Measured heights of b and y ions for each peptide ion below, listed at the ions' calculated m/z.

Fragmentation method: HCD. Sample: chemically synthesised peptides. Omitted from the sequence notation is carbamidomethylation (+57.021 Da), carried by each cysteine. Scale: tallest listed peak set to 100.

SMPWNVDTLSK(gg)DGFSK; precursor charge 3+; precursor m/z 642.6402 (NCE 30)
'147.113' '11' "y1"
'219.080' '27' "b2"
'234.145' '18' "y2"
'381.213' '7' "y3"
'438.235' '29' "y4"
'441.719' '25' "y7(2+)"
'498.261' '15' "y8(2+)"
'502.212' '2' "b4"
'548.785' '5' "y9(2+)"
'553.262' '33' "y5"
'606.299' '3' "y10(2+)"
'655.833' '6' "y11(2+)"
'712.854' '10' "y12(2+)"
'715.323' '3' "b6"
'795.400' '25' "y6"
'805.894' '18' "y13(2+)"
'854.420' '100' "y14(2+)"
'882.432' '79' "y7"
'995.516' '15' "y8"
'1096.563' '16' "y9"
'1211.590' '29' "y10"
'1310.659' '11' "y11"
'1424.702' '20' "y12"

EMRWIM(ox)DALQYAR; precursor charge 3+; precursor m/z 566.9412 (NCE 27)
'175.119' '9' "y1"
'246.156' '9' "y2"
'261.090' '2' "b2"
'269.143' '4' "y4(2+)"
'325.685' '9' "y5(2+)"
'358.681' '2' "b5(2+)"
'361.203' '2' "y6(2+)"
'409.219' '46' "y3"
'417.191' '3' "b3"
'418.717' '1' "y7(2+)"
'432.199' '3' "b6(2+)"
'489.712' '16' "b7(2+)"
'492.234' '3' "y8(2+)"
'525.231' '15' "b8(2+)"
'537.278' '100' "y4"
'548.776' '1' "y9(2+)"
'581.773' '2' "b9(2+)"
'603.271' '5' "b4"
'650.362' '83' "y5"
'716.355' '15' "b5"
'719.867' '11' "y11(2+)"
'721.399' '14' "y6"
'785.387' '4' "y12(2+)"
'836.426' '31' "y7"
'863.390' '4' "b6"
'978.417' '10' "b7"
'983.461' '5' "y8"
'1049.454' '21' "b8"
'1162.538' '5' "b9"

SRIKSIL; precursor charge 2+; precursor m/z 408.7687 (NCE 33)
'132.102' '41' "y1"
'243.163' '4' "b4(2+)"
'244.140' '23' "b2"
'245.186' '13' "y2"
'286.679' '42' "b5(2+)"
'343.221' '34' "b6(2+)"
'357.224' '16' "b3"
'460.313' '3' "y4"
'485.319' '100' "b4"
'572.352' '74' "b5"
'685.436' '26' "b6"

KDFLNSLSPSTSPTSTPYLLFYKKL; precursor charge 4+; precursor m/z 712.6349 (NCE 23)
'132.102' '3' "y1"
'244.129' '1' "b2"
'260.197' '4' "y2"
'353.182' '3' "b6(2+)"
'406.257' '1' "y6(2+)"
'409.724' '3' "b7(2+)"
'453.240' '13' "b8(2+)"
'501.766' '2' "b9(2+)"
'504.282' '5' "b4"
'524.301' '32' "y13(3+)"
'551.355' '1' "y4"
'553.312' '12' "y14(3+)"
'592.858' '3' "y9(2+)"
'595.806' '2' "b11(2+)"
'618.325' '3' "b5"
'648.356' '97' "y17(3+)"
'677.366' '16' "y18(3+)"
'686.897' '4' "y11(2+)"
'705.357' '9' "b6"
'737.421' '7' "y12(2+)"
'785.948' '100' "y13(2+)"
'818.441' '11' "b7"
'829.464' '33' "y14(2+)"
'879.987' '23' "y15(2+)"
'905.473' '28' "b8"
'923.503' '15' "y16(2+)"
'972.030' '39' "y17(2+)"
'1002.525' '3' "b9"
'1015.546' '10' "y18(2+)"
'1184.708' '2' "y9"

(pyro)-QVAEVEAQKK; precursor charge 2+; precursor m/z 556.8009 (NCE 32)
'147.113' '18' "y1"
'211.108' '11' "b2"
'275.208' '25' "y2"
'282.145' '54' "b3"
'302.177' '1' "y5(2+)"
'351.711' '19' "y6(2+)"
'403.266' '12' "y3"
'411.187' '72' "b4"
'416.232' '23' "y7(2+)"
'451.751' '62' "y8(2+)"
'474.303' '48' "y4"
'501.285' '2' "y9(2+)"
'510.256' '16' "b5"
'603.346' '100' "y5"
'639.298' '6' "b6"
'702.414' '97' "y6"
'710.336' '2' "b7"
'831.457' '25' "y7"
'902.494' '13' "y8"

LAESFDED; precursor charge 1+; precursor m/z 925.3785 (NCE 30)
'185.128' '100' "b2"
'314.171' '64' "b3"
'378.114' '32' "y3"
'401.203' '56' "b4"
'525.183' '21' "y4"
'548.271' '11' "b5"
'612.215' '21' "y5"
'663.298' '28' "b6"
'792.341' '9' "b7"

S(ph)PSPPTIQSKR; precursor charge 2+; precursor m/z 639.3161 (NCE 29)
'175.119' '3' "y1"
'265.058' '10' "b2"
'352.090' '6' "b3"
'390.246' '1' "y3"
'415.248' '5' "y7(2+)"
'463.775' '100' "y8(2+)"
'507.291' '12' "y9(2+)"
'518.305' '3' "y4"
'555.817' '13' "y10(2+)"
'631.389' '1' "y5"
'732.436' '3' "y6"
'829.489' '13' "y7"
'926.542' '37' "y8"
'1013.574' '3' "y9"

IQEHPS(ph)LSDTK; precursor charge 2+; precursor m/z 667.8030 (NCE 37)
'147.113' '43' "y1"
'242.150' '36' "b2"
'248.160' '100' "y2"
'363.187' '11' "y3"
'371.193' '21' "b3"
'450.219' '14' "y4"
'508.251' '50' "b4"
'563.304' '9' "y5"

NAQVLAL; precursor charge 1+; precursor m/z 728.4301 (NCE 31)
'186.087' '9' "b2"
'203.139' '4' "y2"
'314.146' '100' "b3"
'413.214' '45' "b4"
'526.298' '10' "b5"
'597.336' '3' "b6"

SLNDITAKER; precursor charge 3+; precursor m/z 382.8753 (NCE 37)
'175.119' '61' "y1"
'201.123' '27' "b2"
'302.674' '12' "y5(2+)"
'304.162' '12' "y2"
'359.216' '5' "y6(2+)"
'432.257' '17' "y3"
'473.751' '3' "y8(2+)"
'503.294' '40' "y4"
'604.341' '100' "y5"
'717.425' '28' "y6"
'832.452' '11' "y7"
'946.495' '4' "y8"

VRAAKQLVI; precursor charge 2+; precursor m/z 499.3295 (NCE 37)
'132.102' '10' "y1"
'231.170' '31' "y2"
'256.177' '11' "b2"
'263.677' '7' "b5(2+)"
'327.214' '6' "b3"
'327.706' '57' "b6(2+)"
'384.248' '78' "b7(2+)"
'398.251' '45' "b4"
'433.782' '13' "b8(2+)"
'526.346' '100' "b5"
'654.405' '70' "b6"
'671.445' '4' "y6"
'767.489' '32' "b7"
'866.557' '4' "b8"

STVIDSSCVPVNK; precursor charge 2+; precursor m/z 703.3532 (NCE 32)
'147.113' '3' "y1"
'189.087' '13' "b2"
'261.156' '19' "y2"
'288.155' '20' "b3"
'360.224' '3' "y3"
'401.239' '4' "b4"
'457.277' '100' "y4"
'516.266' '2' "b5"
'556.345' '6' "y5"
'603.298' '1' "b6"
'716.376' '5' "y6"
'803.408' '7' "y7"
'890.440' '16' "y8"
'1005.467' '36' "y9"
'1118.551' '20' "y10"
'1217.620' '3' "y11"

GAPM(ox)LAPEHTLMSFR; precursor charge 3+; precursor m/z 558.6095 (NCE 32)
'129.066' '8' "b2"
'175.119' '13' "y1"
'409.219' '14' "y3"
'446.229' '34' "y7(2+)"
'540.260' '50' "y4"
'559.277' '100' "y9(2+)"
'594.795' '49' "y10(2+)"
'651.337' '21' "y11(2+)"
'653.344' '63' "y5"
'654.328' '17' "b7"
'724.855' '26' "y12(2+)"
'754.392' '86' "y6"
'773.381' '7' "y13(2+)"
'891.451' '21' "y7"
'1020.493' '8' "y8"
'1117.546' '42' "y9"
'1188.583' '5' "y10"

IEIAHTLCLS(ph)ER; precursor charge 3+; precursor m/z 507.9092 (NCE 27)
'175.119' '23' "y1"
'243.134' '100' "b2"
'304.162' '11' "y2"
'333.184' '11' "b6(2+)"
'356.218' '7' "b3"
'548.236' '22' "y8(2+)"
'583.755' '23' "y9(2+)"
'584.244' '16' "y4"
'640.297' '70' "y10(2+)"
'665.362' '12' "b6"
'704.818' '60' "y11(2+)"
'744.275' '10' "y5"
'857.359' '13' "y6"
'958.406' '13' "y7"